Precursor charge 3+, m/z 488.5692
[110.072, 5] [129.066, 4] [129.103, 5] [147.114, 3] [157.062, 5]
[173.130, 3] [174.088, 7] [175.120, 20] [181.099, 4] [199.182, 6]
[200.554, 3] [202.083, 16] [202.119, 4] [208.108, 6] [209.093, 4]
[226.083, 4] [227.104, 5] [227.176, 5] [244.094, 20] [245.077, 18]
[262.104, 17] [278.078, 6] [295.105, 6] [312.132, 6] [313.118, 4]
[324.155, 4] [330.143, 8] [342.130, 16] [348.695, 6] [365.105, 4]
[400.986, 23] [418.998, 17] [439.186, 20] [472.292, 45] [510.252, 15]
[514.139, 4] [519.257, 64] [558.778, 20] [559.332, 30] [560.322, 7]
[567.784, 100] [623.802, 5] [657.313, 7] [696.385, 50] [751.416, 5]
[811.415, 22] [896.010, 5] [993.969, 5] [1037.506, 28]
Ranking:
#1 NSQPPEDHSPISR (confidence 0.99)
Mods: none
Calculated mass: 1462.6801 Da
Backbone bonds with an ion: 7 of 12
Measured neutral mass: 1462.686 Da
Residues the ladder does not order: N1-S2, P5-E6, H8-S9, P10-S12
Marked peaks:
175.120	y1
472.292	y4
696.385	y6
348.695	y6++
811.415	y7
1037.506	y9
519.257	y9++
567.784	y10++
202.083	b2
330.143	b3
510.252	y9-H2O++
558.778	y10-H2O++
312.132	b3-H2O
313.118	b3-NH3
174.088	a2
209.093	PE-H2O internal
227.104	PE internal
245.077	ED internal
324.155	PPE internal
342.130	PED internal
439.186	PPED internal
110.072	imm(H)

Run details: Source organism: Homo sapiens. The peptides come from proteins digested with trypsin. The fragments were produced by HCD.